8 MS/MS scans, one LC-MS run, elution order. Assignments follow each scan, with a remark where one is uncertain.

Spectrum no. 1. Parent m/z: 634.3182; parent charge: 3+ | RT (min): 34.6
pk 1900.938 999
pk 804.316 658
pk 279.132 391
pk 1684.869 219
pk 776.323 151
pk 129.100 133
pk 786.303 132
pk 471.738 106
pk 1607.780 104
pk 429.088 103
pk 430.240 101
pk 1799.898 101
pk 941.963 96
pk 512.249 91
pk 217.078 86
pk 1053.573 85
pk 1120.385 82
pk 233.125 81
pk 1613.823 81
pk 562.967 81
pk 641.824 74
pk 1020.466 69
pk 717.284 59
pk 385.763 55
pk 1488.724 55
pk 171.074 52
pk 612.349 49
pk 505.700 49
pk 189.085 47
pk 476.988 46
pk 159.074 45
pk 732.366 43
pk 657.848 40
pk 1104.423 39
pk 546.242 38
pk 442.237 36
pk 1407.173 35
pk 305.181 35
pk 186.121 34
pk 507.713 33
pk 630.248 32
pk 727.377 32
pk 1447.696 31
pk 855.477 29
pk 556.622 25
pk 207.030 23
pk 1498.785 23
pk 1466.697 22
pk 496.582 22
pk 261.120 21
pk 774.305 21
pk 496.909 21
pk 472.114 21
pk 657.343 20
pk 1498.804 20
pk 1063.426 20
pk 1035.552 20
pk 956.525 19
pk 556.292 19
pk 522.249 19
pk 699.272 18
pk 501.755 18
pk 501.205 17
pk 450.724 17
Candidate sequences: {"TDADGKPYPTKN[Deamidated]GIHGTK": 0.99}
Matched peaks:
pk 1900.938 999 (prec)
pk 804.316 658 (?)
pk 279.132 391 (?)
pk 1684.869 219 (y16)
pk 776.323 151 (?)
pk 129.100 133 (?)
pk 786.303 132 (?)
pk 471.738 106 (?)
pk 1607.780 104 (?)
pk 429.088 103 (?)
pk 430.240 101 (?)
pk 1799.898 101 (y17)
pk 941.963 96 (?)
pk 512.249 91 (?)
pk 217.078 86 (b2)
pk 1053.573 85 (y10)
pk 1120.385 82 (?)
pk 233.125 81 (?)
pk 1613.823 81 (y15)
pk 562.967 81 (?)
pk 641.824 74 (?)
pk 1020.466 69 (?)
pk 717.284 59 (?)
pk 385.763 55 (?)
pk 1488.724 55 (?)
pk 171.074 52 (?)
pk 612.349 49 (y6)
pk 505.700 49 (?)
pk 189.085 47 (a2)
pk 476.988 46 (?)
pk 159.074 45 (?)
pk 732.366 43 (?)
pk 657.848 40 (?)
pk 1104.423 39 (?)
pk 546.242 38 (?)
pk 442.237 36 (y4)
pk 1407.173 35 (?)
pk 305.181 35 (y3)
pk 186.121 34 (?)
pk 507.713 33 (?)
pk 630.248 32 (?)
pk 727.377 32 (y7)
pk 1447.696 31 (?)
pk 855.477 29 (y8)
pk 556.622 25 (?)
pk 207.030 23 (?)
pk 1498.785 23 (?)
pk 1466.697 22 (?)
pk 496.582 22 (?)
pk 261.120 21 (?)
pk 774.305 21 (?)
pk 496.909 21 (?)
pk 472.114 21 (?)
pk 657.343 20 (y12^2)
pk 1498.804 20 (y14)
pk 1063.426 20 (?)
pk 1035.552 20 (y10-H2O)
pk 956.525 19 (y9)
pk 556.292 19 (?)
pk 522.249 19 (?)
pk 699.272 18 (?)
pk 501.755 18 (?)
pk 501.205 17 (?)
pk 450.724 17 (?)

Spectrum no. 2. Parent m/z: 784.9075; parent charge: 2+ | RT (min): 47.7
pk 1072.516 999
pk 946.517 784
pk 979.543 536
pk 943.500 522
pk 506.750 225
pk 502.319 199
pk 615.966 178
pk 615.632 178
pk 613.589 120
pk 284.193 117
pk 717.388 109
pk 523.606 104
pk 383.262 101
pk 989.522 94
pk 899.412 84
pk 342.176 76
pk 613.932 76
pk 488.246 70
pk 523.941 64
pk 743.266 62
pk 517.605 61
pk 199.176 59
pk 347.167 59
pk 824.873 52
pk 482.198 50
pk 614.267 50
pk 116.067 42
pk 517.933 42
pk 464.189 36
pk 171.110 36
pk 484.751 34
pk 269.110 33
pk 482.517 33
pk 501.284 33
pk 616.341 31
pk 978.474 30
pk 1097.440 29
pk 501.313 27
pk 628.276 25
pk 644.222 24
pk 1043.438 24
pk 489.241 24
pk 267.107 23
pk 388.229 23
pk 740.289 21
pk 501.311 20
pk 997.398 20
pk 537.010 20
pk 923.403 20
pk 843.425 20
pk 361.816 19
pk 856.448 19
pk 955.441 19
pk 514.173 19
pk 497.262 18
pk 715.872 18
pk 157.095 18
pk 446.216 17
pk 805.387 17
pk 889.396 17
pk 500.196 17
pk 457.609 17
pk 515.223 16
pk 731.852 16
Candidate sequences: none found

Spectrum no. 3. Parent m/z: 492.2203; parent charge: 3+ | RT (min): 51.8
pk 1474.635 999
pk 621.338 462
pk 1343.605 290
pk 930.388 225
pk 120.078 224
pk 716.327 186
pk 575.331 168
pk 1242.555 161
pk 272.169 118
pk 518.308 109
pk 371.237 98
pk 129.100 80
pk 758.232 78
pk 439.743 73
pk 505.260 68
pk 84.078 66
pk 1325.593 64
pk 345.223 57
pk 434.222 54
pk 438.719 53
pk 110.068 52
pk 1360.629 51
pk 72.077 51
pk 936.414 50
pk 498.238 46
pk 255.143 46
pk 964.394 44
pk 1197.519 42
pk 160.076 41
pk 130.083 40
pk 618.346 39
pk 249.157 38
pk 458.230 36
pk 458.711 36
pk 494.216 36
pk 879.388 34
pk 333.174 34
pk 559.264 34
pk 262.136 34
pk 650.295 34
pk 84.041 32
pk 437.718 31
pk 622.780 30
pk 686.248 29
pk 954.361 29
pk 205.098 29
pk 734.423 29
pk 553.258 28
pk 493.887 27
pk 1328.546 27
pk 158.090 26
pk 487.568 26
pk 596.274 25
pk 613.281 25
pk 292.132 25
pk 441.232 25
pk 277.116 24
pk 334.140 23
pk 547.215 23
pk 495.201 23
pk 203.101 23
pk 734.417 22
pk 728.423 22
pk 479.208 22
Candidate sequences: {"MTTAAEDVLATADK with a potassium ion in place of a proton (+37.956 Da) (unlocalised)": 0.90}
Matched peaks:
pk 1474.635 999 (prec)
pk 621.338 462 (?)
pk 1343.605 290 (y13)
pk 930.388 225 (?)
pk 120.078 224 (?)
pk 716.327 186 (?)
pk 575.331 168 (?)
pk 1242.555 161 (y12)
pk 272.169 118 (?)
pk 518.308 109 (?)
pk 371.237 98 (?)
pk 129.100 80 (?)
pk 758.232 78 (b7)
pk 439.743 73 (?)
pk 505.260 68 (y5)
pk 84.078 66 (?)
pk 1325.593 64 (y13-H2O)
pk 345.223 57 (?)
pk 434.222 54 (y4)
pk 438.719 53 (?)
pk 110.068 52 (?)
pk 1360.629 51 (?)
pk 72.077 51 (?)
pk 936.414 50 (?)
pk 498.238 46 (?)
pk 255.143 46 (?)
pk 964.394 44 (?)
pk 1197.519 42 (?)
pk 160.076 41 (?)
pk 130.083 40 (y1-NH3)
pk 618.346 39 (y6)
pk 249.157 38 (?)
pk 458.230 36 (?)
pk 458.711 36 (?)
pk 494.216 36 (?)
pk 879.388 34 (?)
pk 333.174 34 (y3)
pk 559.264 34 (?)
pk 262.136 34 (y2)
pk 650.295 34 (?)
pk 84.041 32 (?)
pk 437.718 31 (?)
pk 622.780 30 (?)
pk 686.248 29 (?)
pk 954.361 29 (?)
pk 205.098 29 (a2)
pk 734.423 29 (?)
pk 553.258 28 (?)
pk 493.887 27 (?)
pk 1328.546 27 (b13)
pk 158.090 26 (y3-H2O^2)
pk 487.568 26 (?)
pk 596.274 25 (?)
pk 613.281 25 (y12-NH3^2)
pk 292.132 25 (?)
pk 441.232 25 (?)
pk 277.116 24 (?)
pk 334.140 23 (b3)
pk 547.215 23 (?)
pk 495.201 23 (?)
pk 203.101 23 (?)
pk 734.417 22 (?)
pk 728.423 22 (?)
pk 479.208 22 (?)

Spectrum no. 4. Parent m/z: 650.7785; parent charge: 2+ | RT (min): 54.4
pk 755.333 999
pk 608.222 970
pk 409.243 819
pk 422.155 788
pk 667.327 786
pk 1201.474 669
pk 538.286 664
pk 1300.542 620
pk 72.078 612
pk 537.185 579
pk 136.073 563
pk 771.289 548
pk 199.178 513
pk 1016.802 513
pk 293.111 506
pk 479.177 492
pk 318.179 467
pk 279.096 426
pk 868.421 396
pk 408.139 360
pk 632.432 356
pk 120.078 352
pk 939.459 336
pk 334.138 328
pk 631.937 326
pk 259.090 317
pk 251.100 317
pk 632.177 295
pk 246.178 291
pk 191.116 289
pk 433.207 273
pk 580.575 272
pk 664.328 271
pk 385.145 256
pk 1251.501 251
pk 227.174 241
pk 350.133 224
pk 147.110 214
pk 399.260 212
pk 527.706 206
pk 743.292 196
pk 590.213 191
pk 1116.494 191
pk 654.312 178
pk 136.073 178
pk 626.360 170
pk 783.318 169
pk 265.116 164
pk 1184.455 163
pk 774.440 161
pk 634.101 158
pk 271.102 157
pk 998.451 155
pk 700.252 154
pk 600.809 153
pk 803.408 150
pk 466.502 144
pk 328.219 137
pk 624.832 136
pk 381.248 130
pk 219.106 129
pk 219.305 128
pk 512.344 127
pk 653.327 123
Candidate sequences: {"VFADYEEYVK plus a calcium ion in place of two protons (+37.947 Da), site not determined": 0.90}
Matched peaks:
pk 755.333 999 (?)
pk 608.222 970 (?)
pk 409.243 819 (y3)
pk 422.155 788 (?)
pk 667.327 786 (?)
pk 1201.474 669 (y9)
pk 538.286 664 (y4)
pk 1300.542 620 (prec)
pk 72.078 612 (?)
pk 537.185 579 (?)
pk 136.073 563 (Y immonium)
pk 771.289 548 (?)
pk 199.178 513 (?)
pk 1016.802 513 (?)
pk 293.111 506 (?)
pk 479.177 492 (?)
pk 318.179 467 (b3)
pk 279.096 426 (?)
pk 868.421 396 (?)
pk 408.139 360 (?)
pk 632.432 356 (?)
pk 120.078 352 (F immonium)
pk 939.459 336 (?)
pk 334.138 328 (internal FAD)
pk 631.937 326 (?)
pk 259.090 317 (?)
pk 251.100 317 (?)
pk 632.177 295 (?)
pk 246.178 291 (y2)
pk 191.116 289 (?)
pk 433.207 273 (b4)
pk 580.575 272 (?)
pk 664.328 271 (?)
pk 385.145 256 (?)
pk 1251.501 251 (?)
pk 227.174 241 (?)
pk 350.133 224 (internal ADY)
pk 147.110 214 (y1)
pk 399.260 212 (?)
pk 527.706 206 (y8^2)
pk 743.292 196 (?)
pk 590.213 191 (?)
pk 1116.494 191 (?)
pk 654.312 178 (?)
pk 136.073 178 (?)
pk 626.360 170 (?)
pk 783.318 169 (?)
pk 265.116 164 (?)
pk 1184.455 163 (y9-NH3)
pk 774.440 161 (?)
pk 634.101 158 (?)
pk 271.102 157 (?)
pk 998.451 155 (?)
pk 700.252 154 (?)
pk 600.809 153 (?)
pk 803.408 150 (?)
pk 466.502 144 (?)
pk 328.219 137 (?)
pk 624.832 136 (?)
pk 381.248 130 (?)
pk 219.106 129 (?)
pk 219.305 128 (?)
pk 512.344 127 (?)
pk 653.327 123 (?)

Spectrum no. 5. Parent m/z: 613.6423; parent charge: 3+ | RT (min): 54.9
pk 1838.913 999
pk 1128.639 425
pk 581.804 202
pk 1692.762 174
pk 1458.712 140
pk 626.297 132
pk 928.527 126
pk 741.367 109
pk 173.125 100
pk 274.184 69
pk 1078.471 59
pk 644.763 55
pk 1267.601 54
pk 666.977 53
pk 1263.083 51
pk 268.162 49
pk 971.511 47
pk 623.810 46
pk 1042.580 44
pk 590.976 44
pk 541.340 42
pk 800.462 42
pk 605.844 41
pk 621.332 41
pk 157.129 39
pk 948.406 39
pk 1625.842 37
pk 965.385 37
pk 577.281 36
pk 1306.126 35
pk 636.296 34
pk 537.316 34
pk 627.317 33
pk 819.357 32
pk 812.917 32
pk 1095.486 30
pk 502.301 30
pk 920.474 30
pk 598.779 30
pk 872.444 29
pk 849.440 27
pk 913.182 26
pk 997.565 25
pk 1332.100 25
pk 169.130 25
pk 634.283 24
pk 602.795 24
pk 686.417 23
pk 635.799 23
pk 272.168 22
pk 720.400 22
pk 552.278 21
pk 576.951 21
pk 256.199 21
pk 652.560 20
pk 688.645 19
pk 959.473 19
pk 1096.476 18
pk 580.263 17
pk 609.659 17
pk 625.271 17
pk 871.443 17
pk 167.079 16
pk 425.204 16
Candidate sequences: {"PSPVPGLILDDDDSKDR": 0.50}
Matched peaks:
pk 1838.913 999 (prec)
pk 1128.639 425 (?)
pk 581.804 202 (?)
pk 1692.762 174 (?)
pk 1458.712 140 (y13)
pk 626.297 132 (?)
pk 928.527 126 (?)
pk 741.367 109 (?)
pk 173.125 100 (?)
pk 274.184 69 (?)
pk 1078.471 59 (y9)
pk 644.763 55 (?)
pk 1267.601 54 (?)
pk 666.977 53 (?)
pk 1263.083 51 (?)
pk 268.162 49 (?)
pk 971.511 47 (?)
pk 623.810 46 (?)
pk 1042.580 44 (?)
pk 590.976 44 (?)
pk 541.340 42 (?)
pk 800.462 42 (?)
pk 605.844 41 (?)
pk 621.332 41 (?)
pk 157.129 39 (?)
pk 948.406 39 (?)
pk 1625.842 37 (?)
pk 965.385 37 (y8)
pk 577.281 36 (?)
pk 1306.126 35 (?)
pk 636.296 34 (?)
pk 537.316 34 (?)
pk 627.317 33 (?)
pk 819.357 32 (?)
pk 812.917 32 (?)
pk 1095.486 30 (?)
pk 502.301 30 (?)
pk 920.474 30 (?)
pk 598.779 30 (?)
pk 872.444 29 (?)
pk 849.440 27 (?)
pk 913.182 26 (?)
pk 997.565 25 (?)
pk 1332.100 25 (?)
pk 169.130 25 (?)
pk 634.283 24 (?)
pk 602.795 24 (?)
pk 686.417 23 (?)
pk 635.799 23 (?)
pk 272.168 22 (?)
pk 720.400 22 (?)
pk 552.278 21 (y15^3)
pk 576.951 21 (?)
pk 256.199 21 (?)
pk 652.560 20 (?)
pk 688.645 19 (?)
pk 959.473 19 (?)
pk 1096.476 18 (?)
pk 580.263 17 (?)
pk 609.659 17 (?)
pk 625.271 17 (?)
pk 871.443 17 (y16^2)
pk 167.079 16 (b2-H2O)
pk 425.204 16 (?)

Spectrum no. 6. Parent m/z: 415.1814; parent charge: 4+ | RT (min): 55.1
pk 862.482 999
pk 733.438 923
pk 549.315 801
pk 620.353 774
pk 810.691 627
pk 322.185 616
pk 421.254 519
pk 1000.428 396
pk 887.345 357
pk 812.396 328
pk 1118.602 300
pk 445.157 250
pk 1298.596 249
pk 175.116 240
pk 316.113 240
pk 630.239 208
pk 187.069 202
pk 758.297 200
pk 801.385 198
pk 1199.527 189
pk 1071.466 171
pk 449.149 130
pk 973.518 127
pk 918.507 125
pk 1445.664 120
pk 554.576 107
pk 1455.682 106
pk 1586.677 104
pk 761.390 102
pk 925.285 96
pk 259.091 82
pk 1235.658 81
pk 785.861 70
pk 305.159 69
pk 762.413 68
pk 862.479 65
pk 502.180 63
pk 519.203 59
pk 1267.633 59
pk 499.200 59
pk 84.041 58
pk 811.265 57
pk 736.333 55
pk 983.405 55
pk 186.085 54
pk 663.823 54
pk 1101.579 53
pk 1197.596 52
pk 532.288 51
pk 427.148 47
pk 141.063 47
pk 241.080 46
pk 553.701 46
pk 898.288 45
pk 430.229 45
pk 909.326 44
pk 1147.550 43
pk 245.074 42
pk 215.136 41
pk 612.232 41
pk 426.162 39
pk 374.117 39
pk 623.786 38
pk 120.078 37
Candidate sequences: {"ADEEGQQEIAQVFR with a calcium ion in place of two protons (+37.947 Da); the site is not settled": 0.90}
Matched peaks:
pk 862.482 999 (?)
pk 733.438 923 (y6)
pk 549.315 801 (y4)
pk 620.353 774 (y5)
pk 810.691 627 (?)
pk 322.185 616 (y2)
pk 421.254 519 (y3)
pk 1000.428 396 (?)
pk 887.345 357 (?)
pk 812.396 328 (?)
pk 1118.602 300 (?)
pk 445.157 250 (b4)
pk 1298.596 249 (?)
pk 175.116 240 (y1)
pk 316.113 240 (b3)
pk 630.239 208 (b6)
pk 187.069 202 (b2)
pk 758.297 200 (b7)
pk 801.385 198 (?)
pk 1199.527 189 (?)
pk 1071.466 171 (?)
pk 449.149 130 (?)
pk 973.518 127 (?)
pk 918.507 125 (?)
pk 1445.664 120 (?)
pk 554.576 107 (?)
pk 1455.682 106 (?)
pk 1586.677 104 (y13)
pk 761.390 102 (?)
pk 925.285 96 (b8)
pk 259.091 82 (internal EE)
pk 1235.658 81 (?)
pk 785.861 70 (?)
pk 305.159 69 (y2-NH3)
pk 762.413 68 (?)
pk 862.479 65 (?)
pk 502.180 63 (b5)
pk 519.203 59 (?)
pk 1267.633 59 (?)
pk 499.200 59 (?)
pk 84.041 58 (?)
pk 811.265 57 (?)
pk 736.333 55 (y12^2)
pk 983.405 55 (?)
pk 186.085 54 (?)
pk 663.823 54 (?)
pk 1101.579 53 (?)
pk 1197.596 52 (?)
pk 532.288 51 (y4-NH3)
pk 427.148 47 (b4-H2O)
pk 141.063 47 (?)
pk 241.080 46 (internal EE-H2O)
pk 553.701 46 (?)
pk 898.288 45 (?)
pk 430.229 45 (?)
pk 909.326 44 (?)
pk 1147.550 43 (?)
pk 245.074 42 (?)
pk 215.136 41 (?)
pk 612.232 41 (b6-H2O)
pk 426.162 39 (?)
pk 374.117 39 (internal DEE)
pk 623.786 38 (?)
pk 120.078 37 (F immonium)

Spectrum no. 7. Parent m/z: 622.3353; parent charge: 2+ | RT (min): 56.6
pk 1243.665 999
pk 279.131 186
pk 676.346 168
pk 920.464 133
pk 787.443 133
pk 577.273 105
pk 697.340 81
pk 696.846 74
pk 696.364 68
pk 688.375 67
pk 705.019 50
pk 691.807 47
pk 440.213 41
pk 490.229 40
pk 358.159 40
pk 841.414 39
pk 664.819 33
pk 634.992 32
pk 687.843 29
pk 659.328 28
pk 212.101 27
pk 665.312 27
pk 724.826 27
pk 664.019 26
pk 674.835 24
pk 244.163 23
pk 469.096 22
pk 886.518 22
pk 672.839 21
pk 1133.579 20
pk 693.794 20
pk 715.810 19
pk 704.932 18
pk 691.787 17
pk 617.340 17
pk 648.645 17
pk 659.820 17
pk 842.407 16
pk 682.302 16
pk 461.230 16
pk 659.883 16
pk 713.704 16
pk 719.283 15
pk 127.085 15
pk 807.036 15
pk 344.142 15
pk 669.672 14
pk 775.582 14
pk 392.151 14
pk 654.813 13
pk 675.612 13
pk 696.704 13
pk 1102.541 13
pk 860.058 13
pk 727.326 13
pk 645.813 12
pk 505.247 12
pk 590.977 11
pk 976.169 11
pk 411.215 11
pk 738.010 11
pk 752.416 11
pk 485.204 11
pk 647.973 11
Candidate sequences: {"LDEVVAEANRK": 0.60}
Matched peaks:
pk 1243.665 999 (prec)
pk 279.131 186 (?)
pk 676.346 168 (?)
pk 920.464 133 (?)
pk 787.443 133 (y7)
pk 577.273 105 (?)
pk 697.340 81 (?)
pk 696.846 74 (?)
pk 696.364 68 (?)
pk 688.375 67 (y6)
pk 705.019 50 (?)
pk 691.807 47 (?)
pk 440.213 41 (?)
pk 490.229 40 (?)
pk 358.159 40 (b3)
pk 841.414 39 (?)
pk 664.819 33 (?)
pk 634.992 32 (?)
pk 687.843 29 (?)
pk 659.328 28 (?)
pk 212.101 27 (?)
pk 665.312 27 (?)
pk 724.826 27 (?)
pk 664.019 26 (?)
pk 674.835 24 (?)
pk 244.163 23 (?)
pk 469.096 22 (?)
pk 886.518 22 (y8)
pk 672.839 21 (?)
pk 1133.579 20 (?)
pk 693.794 20 (?)
pk 715.810 19 (?)
pk 704.932 18 (?)
pk 691.787 17 (?)
pk 617.340 17 (y5)
pk 648.645 17 (?)
pk 659.820 17 (?)
pk 842.407 16 (?)
pk 682.302 16 (?)
pk 461.230 16 (?)
pk 659.883 16 (?)
pk 713.704 16 (?)
pk 719.283 15 (?)
pk 127.085 15 (?)
pk 807.036 15 (?)
pk 344.142 15 (?)
pk 669.672 14 (?)
pk 775.582 14 (?)
pk 392.151 14 (?)
pk 654.813 13 (?)
pk 675.612 13 (?)
pk 696.704 13 (?)
pk 1102.541 13 (?)
pk 860.058 13 (?)
pk 727.326 13 (?)
pk 645.813 12 (?)
pk 505.247 12 (?)
pk 590.977 11 (?)
pk 976.169 11 (?)
pk 411.215 11 (?)
pk 738.010 11 (?)
pk 752.416 11 (?)
pk 485.204 11 (?)
pk 647.973 11 (?)

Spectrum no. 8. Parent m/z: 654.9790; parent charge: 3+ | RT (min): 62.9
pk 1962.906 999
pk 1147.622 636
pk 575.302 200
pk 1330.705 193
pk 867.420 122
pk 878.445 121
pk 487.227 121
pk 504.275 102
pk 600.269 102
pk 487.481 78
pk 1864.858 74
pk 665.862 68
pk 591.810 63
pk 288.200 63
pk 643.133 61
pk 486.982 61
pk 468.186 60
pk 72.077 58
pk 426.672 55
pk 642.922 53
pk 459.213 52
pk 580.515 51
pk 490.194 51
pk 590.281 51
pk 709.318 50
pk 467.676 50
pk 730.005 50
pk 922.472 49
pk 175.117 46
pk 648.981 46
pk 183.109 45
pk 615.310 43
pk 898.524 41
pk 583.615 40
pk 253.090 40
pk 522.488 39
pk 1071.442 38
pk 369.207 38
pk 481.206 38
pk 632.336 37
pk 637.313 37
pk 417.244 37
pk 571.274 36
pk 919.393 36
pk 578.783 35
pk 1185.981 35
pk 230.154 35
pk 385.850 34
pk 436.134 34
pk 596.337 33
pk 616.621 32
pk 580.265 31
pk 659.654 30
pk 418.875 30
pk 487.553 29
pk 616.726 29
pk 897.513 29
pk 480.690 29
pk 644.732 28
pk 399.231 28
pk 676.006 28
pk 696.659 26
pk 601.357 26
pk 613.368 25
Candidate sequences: {"VDHEVEVPQIFQSELR plus a calcium ion in place of two protons (+37.947 Da), site not determined": 0.40}
Matched peaks:
pk 1962.906 999 (prec)
pk 1147.622 636 (?)
pk 575.302 200 (?)
pk 1330.705 193 (?)
pk 867.420 122 (?)
pk 878.445 121 (?)
pk 487.227 121 (?)
pk 504.275 102 (y4)
pk 600.269 102 (?)
pk 487.481 78 (?)
pk 1864.858 74 (?)
pk 665.862 68 (?)
pk 591.810 63 (?)
pk 288.200 63 (y2)
pk 643.133 61 (?)
pk 486.982 61 (?)
pk 468.186 60 (?)
pk 72.077 58 (?)
pk 426.672 55 (?)
pk 642.922 53 (?)
pk 459.213 52 (?)
pk 580.515 51 (?)
pk 490.194 51 (?)
pk 590.281 51 (?)
pk 709.318 50 (?)
pk 467.676 50 (?)
pk 730.005 50 (?)
pk 922.472 49 (?)
pk 175.117 46 (y1)
pk 648.981 46 (prec-H2O^3)
pk 183.109 45 (?)
pk 615.310 43 (y5-NH3)
pk 898.524 41 (?)
pk 583.615 40 (y14^3)
pk 253.090 40 (?)
pk 522.488 39 (?)
pk 1071.442 38 (b9)
pk 369.207 38 (?)
pk 481.206 38 (b4)
pk 632.336 37 (y5)
pk 637.313 37 (?)
pk 417.244 37 (y3)
pk 571.274 36 (?)
pk 919.393 36 (?)
pk 578.783 35 (?)
pk 1185.981 35 (?)
pk 230.154 35 (?)
pk 385.850 34 (?)
pk 436.134 34 (?)
pk 596.337 33 (?)
pk 616.621 32 (?)
pk 580.265 31 (b5)
pk 659.654 30 (?)
pk 418.875 30 (?)
pk 487.553 29 (?)
pk 616.726 29 (?)
pk 897.513 29 (?)
pk 480.690 29 (?)
pk 644.732 28 (?)
pk 399.231 28 (y3-H2O)
pk 676.006 28 (?)
pk 696.659 26 (?)
pk 601.357 26 (?)
pk 613.368 25 (?)

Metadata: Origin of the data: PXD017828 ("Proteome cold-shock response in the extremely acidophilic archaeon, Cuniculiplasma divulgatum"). Derived from Cuniculiplasma divulgatum. The sample: strain: S5 (JCM 30642T); material: cells; medium: modified DSMZ medium 88. Protease used: trypsin.